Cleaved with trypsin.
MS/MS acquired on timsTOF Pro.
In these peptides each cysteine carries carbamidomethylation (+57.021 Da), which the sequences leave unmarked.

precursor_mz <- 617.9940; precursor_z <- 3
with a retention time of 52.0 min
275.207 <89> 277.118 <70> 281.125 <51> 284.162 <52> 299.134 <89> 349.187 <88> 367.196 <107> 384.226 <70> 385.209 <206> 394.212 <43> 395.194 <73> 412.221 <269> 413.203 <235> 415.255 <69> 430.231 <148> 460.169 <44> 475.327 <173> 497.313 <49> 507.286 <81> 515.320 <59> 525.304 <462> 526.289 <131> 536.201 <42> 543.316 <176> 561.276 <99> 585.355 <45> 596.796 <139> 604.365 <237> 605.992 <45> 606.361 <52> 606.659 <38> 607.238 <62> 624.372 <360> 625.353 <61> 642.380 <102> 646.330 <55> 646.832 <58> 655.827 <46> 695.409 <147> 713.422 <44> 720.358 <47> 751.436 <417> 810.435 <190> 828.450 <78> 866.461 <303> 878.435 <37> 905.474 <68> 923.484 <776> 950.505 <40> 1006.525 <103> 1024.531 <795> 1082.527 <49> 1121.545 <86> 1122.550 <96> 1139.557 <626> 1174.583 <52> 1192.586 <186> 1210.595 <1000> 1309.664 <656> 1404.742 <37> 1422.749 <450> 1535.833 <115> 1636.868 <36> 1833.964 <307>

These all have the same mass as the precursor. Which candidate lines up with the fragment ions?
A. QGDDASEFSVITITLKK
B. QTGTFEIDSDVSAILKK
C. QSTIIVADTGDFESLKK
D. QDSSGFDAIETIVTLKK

C, which is QSTIIVADTGDFESLKK. The counts of b and y ions that match are 1 for A, 1 for B, 18 for C and 1 for D.

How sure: 99%
Peak identities: y2 275.207, internal-FE 277.118, b3-H2O 299.134, b4-H2O 412.221, b4-NH3 413.203, internal-STII 415.255, b4 430.231, y4 475.327, a5 515.320, b5-H2O 525.304, b5-NH3 526.289, b5 543.316, y10-H2O^2 561.276, y11-H2O^2 596.796, y5 604.365, b6-H2O 624.372, b6-NH3 625.353, b6 642.380, y12-H2O^2 646.330, y12-H2O^2 iso1 646.832, b7-H2O 695.409, b7 713.422, y6 751.436, b8-H2O 810.435, b8 828.450, y7 866.461, y8-H2O 905.474, y8 923.484, y9-H2O 1006.525, y9 1024.531, y10-H2O 1121.545, y10-H2O iso1 1122.550, y10 1139.557, y11-H2O 1192.586, y11 1210.595, y12 1309.664, y13-H2O 1404.742, y13 1422.749, y14 1535.833, y15 1636.868